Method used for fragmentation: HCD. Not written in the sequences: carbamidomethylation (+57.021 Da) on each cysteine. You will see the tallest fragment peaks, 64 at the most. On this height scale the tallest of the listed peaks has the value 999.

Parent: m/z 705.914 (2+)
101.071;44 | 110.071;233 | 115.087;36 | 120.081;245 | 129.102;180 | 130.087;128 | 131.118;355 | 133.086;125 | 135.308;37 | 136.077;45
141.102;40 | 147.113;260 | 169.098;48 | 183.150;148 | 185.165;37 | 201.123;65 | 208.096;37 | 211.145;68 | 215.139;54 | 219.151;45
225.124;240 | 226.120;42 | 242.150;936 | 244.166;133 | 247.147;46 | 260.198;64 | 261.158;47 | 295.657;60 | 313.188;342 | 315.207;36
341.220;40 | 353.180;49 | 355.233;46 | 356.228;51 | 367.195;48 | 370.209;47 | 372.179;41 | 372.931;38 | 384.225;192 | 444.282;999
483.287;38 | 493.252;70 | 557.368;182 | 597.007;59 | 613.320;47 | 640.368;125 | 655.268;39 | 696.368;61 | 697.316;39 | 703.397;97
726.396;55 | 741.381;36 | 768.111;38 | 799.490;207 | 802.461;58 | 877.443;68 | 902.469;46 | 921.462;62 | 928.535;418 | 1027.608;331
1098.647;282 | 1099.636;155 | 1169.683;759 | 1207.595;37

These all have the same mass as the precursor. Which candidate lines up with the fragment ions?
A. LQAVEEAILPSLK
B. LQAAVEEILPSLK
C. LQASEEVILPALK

Select B (LQAAVEEILPSLK). Matches among the b and y ions: 9 for A, 13 for B and 6 for C.

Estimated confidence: near certain
Ion assignments: 101.07 -> Imm-Q, 129.10 -> y1-H2O, 130.09 -> y1-NH3, 147.11 -> y1, 183.15 -> int LP-CO, 201.12 -> int SL, 211.15 -> int LP, 225.12 -> b2-NH3, 242.15 -> b2, 260.20 -> y2, 313.19 -> b3, 356.23 -> a4, 367.20 -> b4-NH3, 370.21 -> int QAAV, 372.18 -> int EEI, 384.23 -> b4, 444.28 -> y4, 557.37 -> y5, 640.37 -> y12-H2O 2+, 741.38 -> b7, 799.49 -> y7, 928.54 -> y8, 1027.61 -> y9, 1098.65 -> y10, 1169.68 -> y11